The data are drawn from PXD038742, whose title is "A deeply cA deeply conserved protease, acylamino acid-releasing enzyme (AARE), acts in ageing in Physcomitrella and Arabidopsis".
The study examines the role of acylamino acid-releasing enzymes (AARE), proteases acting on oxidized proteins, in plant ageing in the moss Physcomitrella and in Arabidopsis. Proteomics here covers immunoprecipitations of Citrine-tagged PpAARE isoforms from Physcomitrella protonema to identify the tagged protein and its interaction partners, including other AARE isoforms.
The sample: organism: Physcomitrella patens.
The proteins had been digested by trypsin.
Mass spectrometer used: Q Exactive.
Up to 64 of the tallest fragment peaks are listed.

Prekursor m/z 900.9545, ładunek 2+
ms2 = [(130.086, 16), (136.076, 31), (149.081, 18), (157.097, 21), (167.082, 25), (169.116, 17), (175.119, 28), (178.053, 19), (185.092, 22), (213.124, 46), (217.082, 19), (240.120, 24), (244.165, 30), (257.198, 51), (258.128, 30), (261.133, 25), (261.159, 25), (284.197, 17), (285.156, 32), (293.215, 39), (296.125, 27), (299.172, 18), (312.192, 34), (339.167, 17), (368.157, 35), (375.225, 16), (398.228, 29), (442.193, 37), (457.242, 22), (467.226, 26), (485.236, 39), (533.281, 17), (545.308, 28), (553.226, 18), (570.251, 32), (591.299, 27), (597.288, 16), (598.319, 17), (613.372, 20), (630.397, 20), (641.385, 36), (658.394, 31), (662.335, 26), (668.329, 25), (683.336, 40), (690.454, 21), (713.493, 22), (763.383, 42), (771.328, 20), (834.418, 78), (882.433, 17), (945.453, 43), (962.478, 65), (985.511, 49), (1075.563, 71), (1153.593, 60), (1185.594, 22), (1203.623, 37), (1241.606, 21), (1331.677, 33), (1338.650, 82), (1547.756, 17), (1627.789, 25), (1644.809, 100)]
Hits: {"GVPSEQQLQATASEVEK": "near certain"}
Modified residues: none
Chemical formula: C75H125N21O30
Theoretical neutral mass: 1799.8901 Da
Precursor mass error: +2.4 ppm
Backbone bonds with an ion: 11 of 16
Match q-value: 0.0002
Source protein: Protein transport protein sec16 (LOC112289957, A0A2K1JS57)
Position in protein: 702-718
Precursor neutral mass: 1799.894 Da
Interpreted peaks: 1644.809 (y15), 834.418 (y8), 1075.563 (y10), 962.478 (y9), 945.453 (y9-NH3), 763.383 (y7), 683.336 (int. PSEQQL), 442.193 (int. PSEQ), 1203.623 (y11), 1331.677 (y12), 570.251 (int. PSEQQ), 591.299 (y5), 662.335 (y6), 1627.789 (y15-NH3), 157.097 (b2), 1547.756 (y14), 130.086 (y1-NH3), 375.225 (y3)